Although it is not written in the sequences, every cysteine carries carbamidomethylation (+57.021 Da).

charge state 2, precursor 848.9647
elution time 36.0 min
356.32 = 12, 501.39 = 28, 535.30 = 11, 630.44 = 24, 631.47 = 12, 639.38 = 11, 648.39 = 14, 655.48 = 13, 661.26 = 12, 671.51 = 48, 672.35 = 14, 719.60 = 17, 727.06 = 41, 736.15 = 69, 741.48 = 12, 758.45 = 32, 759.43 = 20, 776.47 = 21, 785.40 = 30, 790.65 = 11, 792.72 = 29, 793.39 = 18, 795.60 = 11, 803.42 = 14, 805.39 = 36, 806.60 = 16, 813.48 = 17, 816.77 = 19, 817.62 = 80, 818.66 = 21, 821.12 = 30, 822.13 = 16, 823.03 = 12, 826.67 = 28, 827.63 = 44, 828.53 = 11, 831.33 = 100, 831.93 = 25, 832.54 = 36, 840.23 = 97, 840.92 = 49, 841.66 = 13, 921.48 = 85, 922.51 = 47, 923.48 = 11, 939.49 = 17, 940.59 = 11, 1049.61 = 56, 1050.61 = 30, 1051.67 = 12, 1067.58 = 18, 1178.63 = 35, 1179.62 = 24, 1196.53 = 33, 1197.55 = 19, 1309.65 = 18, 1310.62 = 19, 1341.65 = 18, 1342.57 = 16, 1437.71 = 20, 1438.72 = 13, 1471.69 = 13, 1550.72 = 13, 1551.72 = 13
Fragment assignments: 501.39 y4 | 630.44 y5 +E | 758.45 y6 +Q | 921.48 y7 +Y | 1049.61 y8 +K | 1178.63 y9 +E | 1341.65 y10 +Y | 671.51 y10 2+ | 736.15 y11 2+ +E | 792.72 y12 2+ +L | 356.32 b3 +LLE | 648.39 b5 +YE | 776.47 b6 +K | 939.49 b7 +Y | 1067.58 b8 +Q | 1196.53 b9 +E | 1309.65 b10 +L | 655.48 b10 2+ | 1437.71 b11 +Q | 719.60 b11 2+ | 1550.72 b12 +L | 727.06 y11-H2O 2+ | 840.23 p-H2O 2+ | 840.92 p-NH3 2+ | 631.47 y5 13C | 922.51 y7 13C | 940.59 b7 13C | 1050.61 y8 13C | 1179.62 y9 13C | 1197.55 b9 13C | 1342.57 y10 13C | 1438.72 b11 13C | 1551.72 b12 13C
ID: LLEYEKYQELQLK (prob. 99%)
Calculated monoisotopic mass: 1695.9083 Da
Bonds covered: 12 of 12
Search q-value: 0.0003
Neutral mass: 1695.915 Da
Specificity: one end was not made by the enzyme
Stretches of unproven order: none

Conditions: Sample details: run type: standard; material: synthetic tryptic peptide pool. MS2 spectra: CID, acquired on Orbitrap Fusion ETD. Low-resolution MS/MS; allow 0.5 m/z on fragment masses. Sample: chemically synthesised peptides.